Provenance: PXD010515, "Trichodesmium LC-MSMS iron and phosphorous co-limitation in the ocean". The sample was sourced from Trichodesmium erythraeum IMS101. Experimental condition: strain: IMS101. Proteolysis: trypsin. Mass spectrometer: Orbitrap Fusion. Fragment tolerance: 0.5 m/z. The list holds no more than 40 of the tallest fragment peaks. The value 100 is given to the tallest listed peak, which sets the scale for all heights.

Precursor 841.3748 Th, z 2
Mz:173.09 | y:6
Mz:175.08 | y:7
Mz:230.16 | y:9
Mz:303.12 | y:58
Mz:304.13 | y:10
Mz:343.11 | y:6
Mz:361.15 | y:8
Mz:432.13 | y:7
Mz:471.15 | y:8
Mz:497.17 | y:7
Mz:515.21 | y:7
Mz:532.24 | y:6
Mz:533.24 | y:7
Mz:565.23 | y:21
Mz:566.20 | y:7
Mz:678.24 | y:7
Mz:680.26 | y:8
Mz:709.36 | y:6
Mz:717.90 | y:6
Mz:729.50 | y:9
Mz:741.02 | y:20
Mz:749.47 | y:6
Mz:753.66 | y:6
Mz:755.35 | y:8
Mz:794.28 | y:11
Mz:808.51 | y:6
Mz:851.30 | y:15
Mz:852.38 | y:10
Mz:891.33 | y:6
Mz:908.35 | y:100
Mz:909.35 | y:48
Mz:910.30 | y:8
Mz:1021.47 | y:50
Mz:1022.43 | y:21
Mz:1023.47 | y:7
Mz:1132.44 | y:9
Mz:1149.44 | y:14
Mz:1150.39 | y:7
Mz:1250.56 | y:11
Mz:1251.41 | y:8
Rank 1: ATSGDTQLGGNDFDQR (0.99)
Formula: C67H104N22O29; Precursor error: +0.6 ppm; Share of listed intensity explained: 77%; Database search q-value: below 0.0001; Precursor neutral mass: 1680.735 Da
Annotation: [(173.09, "b2"), (175.08, "y1"), (303.12, "y2"), (432.13, "b5"), (515.21, "b6-H2O"), (533.24, "b6"), (565.23, "y4"), (566.20, "y4 isotope"), (680.26, "y5"), (755.35, "y14^2"), (794.28, "y6"), (851.30, "y7"), (852.38, "y7 isotope"), (891.33, "y8-NH3"), (908.35, "y8"), (909.35, "y8 isotope"), (1021.47, "y9"), (1022.43, "y9 isotope"), (1132.44, "y10-NH3"), (1149.44, "y10"), (1150.39, "y10 isotope"), (1250.56, "y11"), (1251.41, "y11 isotope")]